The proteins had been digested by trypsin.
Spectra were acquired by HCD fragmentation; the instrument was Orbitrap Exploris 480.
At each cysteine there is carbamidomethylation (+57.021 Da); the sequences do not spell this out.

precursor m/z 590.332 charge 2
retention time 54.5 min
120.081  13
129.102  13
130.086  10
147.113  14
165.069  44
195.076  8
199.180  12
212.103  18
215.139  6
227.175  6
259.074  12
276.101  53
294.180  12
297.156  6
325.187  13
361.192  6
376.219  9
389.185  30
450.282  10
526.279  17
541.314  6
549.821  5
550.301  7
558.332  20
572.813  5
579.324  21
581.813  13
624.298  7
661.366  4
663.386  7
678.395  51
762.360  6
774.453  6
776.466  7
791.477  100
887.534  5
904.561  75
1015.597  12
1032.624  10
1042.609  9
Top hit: M[Oxidation]QILVERFK (99%)
Mods: oxidation on M1
Molecular formula: C53H90N14O14S
Backbone bonds with an ion: 8 of 8
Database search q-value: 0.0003
Observed mass: 1178.649 Da
Residues whose order the peaks leave open: none
Fragment assignments: 147.113 (y1 +K), 294.180 (y2 +F), 450.282 (y3 +R), 579.324 (y4 +E), 678.395 (y5 +V), 791.477 (y6 +L), 904.561 (y7 +I), 1032.624 (y8 +Q), 276.101 (b2 +M[Oxidation]Q), 389.185 (b3 +I), 129.102 (y1-H2O), 130.086 (y1-NH3), 661.366 (y5-NH3), 774.453 (y6-NH3), 887.534 (y7-NH3), 1015.597 (y8-NH3), 212.103 (b2-CH4SO), 259.074 (b2-NH3), 325.187 (b3-CH4SO), 361.192 (a3), 558.332 (parent-CH4SO^2), 581.813 (parent-NH3^2), 199.180 (internal-IL-CO), 227.175 (internal-IL), 120.081 (immonium F)